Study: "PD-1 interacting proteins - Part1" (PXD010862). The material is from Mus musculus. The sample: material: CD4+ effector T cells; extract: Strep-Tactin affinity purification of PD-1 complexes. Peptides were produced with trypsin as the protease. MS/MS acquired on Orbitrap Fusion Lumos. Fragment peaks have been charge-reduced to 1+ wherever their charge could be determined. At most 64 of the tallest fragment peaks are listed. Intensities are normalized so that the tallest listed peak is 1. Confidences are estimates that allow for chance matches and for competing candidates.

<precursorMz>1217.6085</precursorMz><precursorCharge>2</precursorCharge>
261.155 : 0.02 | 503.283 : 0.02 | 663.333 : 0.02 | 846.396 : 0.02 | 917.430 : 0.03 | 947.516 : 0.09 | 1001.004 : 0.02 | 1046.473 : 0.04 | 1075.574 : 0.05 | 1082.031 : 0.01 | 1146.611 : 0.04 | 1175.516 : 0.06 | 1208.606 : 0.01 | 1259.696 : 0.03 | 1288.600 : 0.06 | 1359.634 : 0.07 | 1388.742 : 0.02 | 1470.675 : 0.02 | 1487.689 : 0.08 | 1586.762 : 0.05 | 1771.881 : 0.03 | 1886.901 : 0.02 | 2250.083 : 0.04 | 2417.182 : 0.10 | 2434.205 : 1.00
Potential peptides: {"LASYLDK[+57.0215]VQALEEANNDLENK": "90%"}
PTMs: carbamidomethylation on K7
Theoretical neutral mass: 2433.2023 Da
Intensity explained: 94%
Backbone bonds with an ion: 14 of 20
Taxon: Homo sapiens
Order taken from the database: L1-A2, Y4-L5, N15-D17, L18-E19, N20-K21
Annotated peaks:
261.155  y2
503.283  y4
663.333  b6
846.396  y7
917.430  y8
947.516  b8
1046.473  y9
1075.574  b9
1082.031  y18 2+
1146.611  b10
1175.516  y10
1208.606  precursor-H2O 2+
1259.696  b11
1288.600  y11
1359.634  y12
1388.742  b12
1470.675  y13-NH3
1487.689  y13
1586.762  y14
1771.881  y15
1886.901  y16
2250.083  y19
2434.205  precursor